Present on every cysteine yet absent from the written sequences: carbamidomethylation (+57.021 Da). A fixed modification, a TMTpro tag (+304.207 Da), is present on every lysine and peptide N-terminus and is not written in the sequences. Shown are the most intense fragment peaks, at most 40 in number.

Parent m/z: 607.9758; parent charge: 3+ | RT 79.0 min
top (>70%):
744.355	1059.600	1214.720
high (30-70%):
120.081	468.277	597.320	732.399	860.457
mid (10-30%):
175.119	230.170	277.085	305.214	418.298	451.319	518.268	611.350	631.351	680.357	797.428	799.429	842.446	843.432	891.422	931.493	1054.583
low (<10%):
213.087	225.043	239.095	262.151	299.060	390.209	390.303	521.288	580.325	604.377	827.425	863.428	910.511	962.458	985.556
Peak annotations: 175.119 = y1+ +R, 262.151 = y2+ +S, 390.209 = y3+ +Q, 518.268 = y4+ +Q, 631.351 = y5+ +L, 732.399 = y6+ +T, 860.457 = y7+ +Q, 931.493 = y8+ +A, 468.277 = b1+ +Y, 597.320 = b2+ +E, 744.355 = b3+ +M[Oxidation], 891.422 = b4+ +F, 962.458 = b5+ +A, 842.446 = y7-H2O+, 843.432 = y7-NH3+, 680.357 = b3-CH4SO+, 827.425 = b4-CH4SO+, 863.428 = a4+, 277.085 = int. EM[Oxidation], 120.081 = imm F, 305.214 = intact tag
Proposed peptide: YEM[Oxidation]FAQTLQQSR
Posterior probability: 0.99
Next best: nothing close
Mass error: +0.2 ppm
Intensity explained: 55%
Bond coverage: 11 of 11
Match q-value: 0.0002
Stretches of unproven order: none

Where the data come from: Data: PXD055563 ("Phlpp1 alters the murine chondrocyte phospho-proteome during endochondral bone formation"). This one is from Mus musculus. Sample details: material: chondrocytes; extract: phosphopeptide enriched (Fe-NTA); fraction: 11. The protein sample was treated with trypsin for digestion. MS used: Orbitrap Fusion Lumos.